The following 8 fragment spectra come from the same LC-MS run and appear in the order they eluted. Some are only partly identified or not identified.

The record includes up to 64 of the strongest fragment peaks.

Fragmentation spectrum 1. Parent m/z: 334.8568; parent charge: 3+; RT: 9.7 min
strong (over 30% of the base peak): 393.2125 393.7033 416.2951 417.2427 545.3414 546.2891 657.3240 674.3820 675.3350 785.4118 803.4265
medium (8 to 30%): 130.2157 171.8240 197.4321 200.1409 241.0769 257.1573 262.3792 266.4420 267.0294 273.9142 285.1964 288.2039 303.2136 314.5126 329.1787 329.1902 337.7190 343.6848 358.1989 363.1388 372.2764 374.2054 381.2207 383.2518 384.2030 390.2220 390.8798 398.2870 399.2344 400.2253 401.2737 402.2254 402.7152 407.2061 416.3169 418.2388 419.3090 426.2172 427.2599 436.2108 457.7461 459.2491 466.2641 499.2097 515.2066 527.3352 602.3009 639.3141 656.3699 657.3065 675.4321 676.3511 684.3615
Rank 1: AKEEELRK - firm, 99%
Modified residues: none; Mass error: -2.0 ppm; Bonds covered: 6 of 7; Order taken from the database: R7-K8
Assigned peaks:
200.1409	b2
303.2136	y2
329.1787	b3
393.2125	y6-H2O^2
393.7033	y6-NH3^2
398.2870	y3-H2O
399.2344	internal ELR
416.2951	y3
457.7461	y7-NH3^2
466.2641	y7^2
527.3352	y4-H2O
545.3414	y4
656.3699	y5-H2O
674.3820	y5
785.4118	y6-H2O
803.4265	y6

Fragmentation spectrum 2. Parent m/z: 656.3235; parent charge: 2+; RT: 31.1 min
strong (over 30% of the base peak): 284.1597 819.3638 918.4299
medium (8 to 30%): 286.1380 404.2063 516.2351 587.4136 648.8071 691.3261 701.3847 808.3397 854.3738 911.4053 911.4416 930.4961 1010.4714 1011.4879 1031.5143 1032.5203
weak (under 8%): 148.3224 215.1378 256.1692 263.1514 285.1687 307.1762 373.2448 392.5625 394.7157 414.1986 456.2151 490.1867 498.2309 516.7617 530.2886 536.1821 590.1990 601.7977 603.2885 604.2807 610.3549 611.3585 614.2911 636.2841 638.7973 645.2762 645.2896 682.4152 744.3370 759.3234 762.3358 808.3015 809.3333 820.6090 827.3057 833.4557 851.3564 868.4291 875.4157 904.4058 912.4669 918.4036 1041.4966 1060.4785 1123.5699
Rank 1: TLSVFQAM(+15.99)ENR - good, 90%
Modified residues: oxidation on M8; Mass error: +2.7 ppm; Bonds covered: 4 of 10; Protein's organism: Homo sapiens; Order taken from the database: T1-L2, F5-Q6, A7-R11
Assigned peaks:
215.1378	b2
284.1597	b3-H2O
530.2886	b5-H2O
636.2841	y5
911.4053	y7
1010.4714	y8

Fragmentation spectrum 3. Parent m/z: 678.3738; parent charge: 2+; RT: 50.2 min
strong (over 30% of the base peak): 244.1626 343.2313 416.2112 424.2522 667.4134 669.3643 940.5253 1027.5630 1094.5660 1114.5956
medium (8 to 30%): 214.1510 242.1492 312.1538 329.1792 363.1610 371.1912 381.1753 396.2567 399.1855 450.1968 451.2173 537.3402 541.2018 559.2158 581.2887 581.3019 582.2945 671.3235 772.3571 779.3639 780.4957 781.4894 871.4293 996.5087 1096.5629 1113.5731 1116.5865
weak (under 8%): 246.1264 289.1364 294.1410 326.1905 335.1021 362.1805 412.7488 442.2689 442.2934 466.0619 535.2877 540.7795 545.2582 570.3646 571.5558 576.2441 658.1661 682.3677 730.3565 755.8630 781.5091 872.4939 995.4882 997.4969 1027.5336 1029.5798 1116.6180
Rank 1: QLSSC(+57.02)LPNIVPK - firm, 99%
Modified residues: carbamidomethylation on C5; Mass error: +3.8 ppm; Bonds covered: 8 of 11; Protein's organism: Homo sapiens; Order taken from the database: Q1-L2, N8-I9, P11-K12
Assigned peaks:
214.1510	a2
242.1492	b2
244.1626	y2
312.1538	b3-NH3
329.1792	b3
335.1021	internal SSC(+57.02)
343.2313	y3
399.1855	b4-NH3
416.2112	b4
424.2522	internal PNIV
559.2158	b5-NH3
570.3646	y5
576.2441	b5
667.4134	y6
669.3643	parent-H2O^2
671.3235	b6-H2O
780.4957	y7
940.5253	y8
995.4882	b9-H2O
1027.5630	y9
1094.5660	b10-H2O
1096.5629	y10-H2O
1114.5956	y10

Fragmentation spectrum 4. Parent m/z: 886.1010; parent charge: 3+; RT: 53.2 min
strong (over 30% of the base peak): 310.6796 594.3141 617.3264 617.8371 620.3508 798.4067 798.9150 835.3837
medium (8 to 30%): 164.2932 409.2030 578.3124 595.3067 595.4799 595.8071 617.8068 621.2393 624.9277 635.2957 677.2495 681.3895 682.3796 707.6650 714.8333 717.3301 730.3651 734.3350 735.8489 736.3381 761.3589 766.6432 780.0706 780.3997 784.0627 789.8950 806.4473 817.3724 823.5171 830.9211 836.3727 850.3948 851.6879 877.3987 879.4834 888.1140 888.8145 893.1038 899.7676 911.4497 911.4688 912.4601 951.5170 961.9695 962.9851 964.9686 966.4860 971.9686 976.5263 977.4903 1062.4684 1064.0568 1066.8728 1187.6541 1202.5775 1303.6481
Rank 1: EQFDTLTPEPPVDPNQEVPPGPPR - good, 90%
Modified residues: none; Mass error: -0.2 ppm; Bonds covered: 7 of 23; Protein's organism: Homo sapiens; Order taken from the database: E1-T5, P8-E9, P10-D13, P14-N15, Q16-V18, P19-R24
Assigned peaks:
310.6796	y6^2
594.3141	y11^2
620.3508	y6
621.2393	b5
734.3350	b6
789.8950	y15-NH3^2
798.4067	y15^2
798.9150	y15^2 13C
817.3724	b7-H2O
835.3837	b7
911.4688	y17^2
961.9695	y18^2
976.5263	y9

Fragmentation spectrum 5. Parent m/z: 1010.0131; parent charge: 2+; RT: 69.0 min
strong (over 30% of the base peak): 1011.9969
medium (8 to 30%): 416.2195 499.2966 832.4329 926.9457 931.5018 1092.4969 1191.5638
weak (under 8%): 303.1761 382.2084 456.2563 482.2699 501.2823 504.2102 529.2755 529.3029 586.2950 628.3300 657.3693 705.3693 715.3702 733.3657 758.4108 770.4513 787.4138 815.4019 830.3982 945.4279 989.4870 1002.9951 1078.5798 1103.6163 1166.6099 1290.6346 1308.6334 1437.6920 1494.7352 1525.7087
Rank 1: SIGMDPSDIYAVIQIPGSR - good, 90%
Modified residues: none; Mass error: -1.3 ppm; Bonds covered: 6 of 18; Protein's organism: Homo sapiens; Order taken from the database: S1-D5, P6-I9, Y10-V12, P16-R19
Assigned peaks:
416.2195	y4
504.2102	b5
529.3029	y5
657.3693	y6
758.4108	y14^2
770.4513	y7
1103.6163	y10

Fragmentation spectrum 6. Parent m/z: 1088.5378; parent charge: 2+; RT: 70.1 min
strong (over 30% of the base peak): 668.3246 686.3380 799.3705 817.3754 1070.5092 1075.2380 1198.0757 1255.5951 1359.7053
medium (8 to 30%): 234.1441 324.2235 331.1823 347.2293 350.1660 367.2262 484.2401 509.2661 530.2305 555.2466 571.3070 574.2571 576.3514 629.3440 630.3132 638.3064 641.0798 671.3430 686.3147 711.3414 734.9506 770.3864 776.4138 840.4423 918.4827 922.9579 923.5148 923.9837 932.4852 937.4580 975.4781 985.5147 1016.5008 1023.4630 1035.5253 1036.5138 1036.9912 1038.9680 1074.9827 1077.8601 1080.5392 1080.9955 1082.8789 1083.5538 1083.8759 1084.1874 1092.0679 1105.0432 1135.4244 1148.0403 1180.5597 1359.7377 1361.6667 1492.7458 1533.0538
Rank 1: DVQETLMPQVLTTLEEDSK - tentative, 60%
Assigned peaks:
234.1441	y2
555.2466	b5-H2O
668.3246	b6-H2O
686.3380	b6
799.3705	b7-H2O
817.3754	b7
1035.5253	y9
1359.7053	y12

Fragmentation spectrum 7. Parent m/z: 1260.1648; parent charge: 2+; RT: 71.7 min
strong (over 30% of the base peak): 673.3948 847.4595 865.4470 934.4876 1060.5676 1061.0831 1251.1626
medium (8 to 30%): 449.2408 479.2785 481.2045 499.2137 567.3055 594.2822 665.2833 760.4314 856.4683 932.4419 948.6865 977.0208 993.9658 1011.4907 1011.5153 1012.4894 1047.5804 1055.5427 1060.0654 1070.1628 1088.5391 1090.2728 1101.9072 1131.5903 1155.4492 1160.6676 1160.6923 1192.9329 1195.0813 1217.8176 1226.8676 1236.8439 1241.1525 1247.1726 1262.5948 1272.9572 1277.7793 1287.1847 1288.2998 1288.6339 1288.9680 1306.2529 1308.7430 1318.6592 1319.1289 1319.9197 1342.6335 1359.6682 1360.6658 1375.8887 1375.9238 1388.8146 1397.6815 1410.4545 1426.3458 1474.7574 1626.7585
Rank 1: TYSFLTAVQGGSFILSSSGSQLIR - good, 90%
Modified residues: none; Mass error: +3.3 ppm; Bonds covered: 8 of 23; Protein's organism: Homo sapiens; Order taken from the database: T1-F4, L5-Q9, G10-F13, G19-R24
Assigned peaks:
449.2408	internal SFLT
481.2045	b4-H2O
499.2137	b4
594.2822	b5-H2O
673.3948	y6
760.4314	y7
847.4595	y8
865.4470	b8-H2O
934.4876	y9
1011.5153	b9
1047.5804	y10
1160.6676	y11
1251.1626	parent-H2O^2
1342.6335	b13-NH3
1359.6682	b13
1360.6658	b13 13C

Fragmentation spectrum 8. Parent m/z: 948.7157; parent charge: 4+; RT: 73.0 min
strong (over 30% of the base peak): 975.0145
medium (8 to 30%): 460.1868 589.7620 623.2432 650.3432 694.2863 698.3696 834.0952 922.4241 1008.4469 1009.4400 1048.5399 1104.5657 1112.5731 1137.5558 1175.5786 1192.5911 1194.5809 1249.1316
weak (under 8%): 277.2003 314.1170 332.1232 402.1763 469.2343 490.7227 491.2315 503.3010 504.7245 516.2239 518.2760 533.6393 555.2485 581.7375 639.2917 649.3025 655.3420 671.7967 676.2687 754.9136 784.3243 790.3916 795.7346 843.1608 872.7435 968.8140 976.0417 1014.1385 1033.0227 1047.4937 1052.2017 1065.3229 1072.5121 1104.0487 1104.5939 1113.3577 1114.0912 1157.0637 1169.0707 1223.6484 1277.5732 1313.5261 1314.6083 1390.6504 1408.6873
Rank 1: EMAQYASNITSVLC(+57.02)QFPSQQIANILDSHAATLNR - good, 90%
Modified residues: carbamidomethylation on C14; Mass error: -1.8 ppm; Bonds covered: 13 of 33; Protein's organism: Homo sapiens; Order taken from the database: E1-A3, S7-I9, T10-V12, P17-Q20, A22-A30, T31-R34
Assigned peaks:
314.1170	b3-H2O
332.1232	b3
460.1868	b4
503.3010	y4
623.2432	b5
650.3432	y18^3
676.2687	b6-H2O
694.2863	b6
698.3696	y13^2
754.9136	y14^2
975.0145	y18^2
1008.4469	b9
1048.5399	y19^2
1104.0487	y20-NH3^2
1112.5731	y20^2
1192.5911	y21^2
1249.1316	y22^2
1277.5732	b12-H2O
1390.6504	b13-H2O
1408.6873	b13

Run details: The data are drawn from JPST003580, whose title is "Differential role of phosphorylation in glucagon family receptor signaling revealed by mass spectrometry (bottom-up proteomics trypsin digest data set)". Organism(s): Homo sapiens. FreeStyle 293-F lysates; anti-FLAG (or streptavidin) enrichment on AssayMap Bravo; reduction, alkylation, trypsin/Lys-C digest; nanoElute C18 80 min gradient on timsTOF Pro, DDA-PASEF and DIA-PASEF; Mascot search and Skyline quantification. Sample conditions: strain: FreeStyle 293-F; material: cells; treatment: biotinylated GCGR agonist; dose: 1 µM; time: 10 min. Digestion enzyme: trypsin.